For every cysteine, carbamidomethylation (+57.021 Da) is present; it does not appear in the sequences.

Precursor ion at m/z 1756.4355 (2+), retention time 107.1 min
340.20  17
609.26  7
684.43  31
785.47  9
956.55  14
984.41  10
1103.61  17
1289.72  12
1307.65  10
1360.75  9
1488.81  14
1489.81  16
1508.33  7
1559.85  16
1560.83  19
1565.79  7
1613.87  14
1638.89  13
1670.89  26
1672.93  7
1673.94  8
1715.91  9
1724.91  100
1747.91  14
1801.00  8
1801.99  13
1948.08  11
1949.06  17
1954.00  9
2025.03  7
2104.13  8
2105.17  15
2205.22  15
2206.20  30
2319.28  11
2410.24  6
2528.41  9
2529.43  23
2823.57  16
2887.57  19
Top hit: GDNPNKPM[+15.9949]NPLITGVFGAIAGAASVFGNTPLDVIK - 0.90
PTMs: oxidation on M8
Error: +10.9 ppm
Explained intensity: 48%
Backbone bonds with an ion: 14 of 34
From protein: Tricarboxylate transport protein, mitochondrial (SLC25A1, P53007)
Protein positions: 211-245
Residues whose order the peaks leave open: G1-N9, P10-I12, G14-V15, G17-A18, G21-A22, S24-V25, G27-N28, P30-K35
Peak identities:
y6: 684.43
y7: 785.47
y9: 956.55
y10: 1103.61
y12: 1289.72
y13: 1360.75
y15: 1488.81
y16: 1559.85
y17: 1672.93
y19: 1801.00
y20: 1948.08
y22: 2104.13
y23: 2205.22
y26: 2528.41
b9: 984.41
b12: 1307.65
b6-NH3: 609.26
precursor-NH3^2: 1747.91
internal PNK: 340.20
y15 13C: 1489.81
y17 13C: 1673.94
y19 13C: 1801.99
y26 13C: 2529.43

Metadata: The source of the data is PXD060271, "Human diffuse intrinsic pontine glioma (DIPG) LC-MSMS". Taxon: Homo sapiens. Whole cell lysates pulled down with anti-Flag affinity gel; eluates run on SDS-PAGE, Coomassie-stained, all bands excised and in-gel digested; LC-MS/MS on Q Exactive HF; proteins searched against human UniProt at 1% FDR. Proteins were digested with trypsin. Fragment spectra were generated by HCD and measured on Q Exactive HF.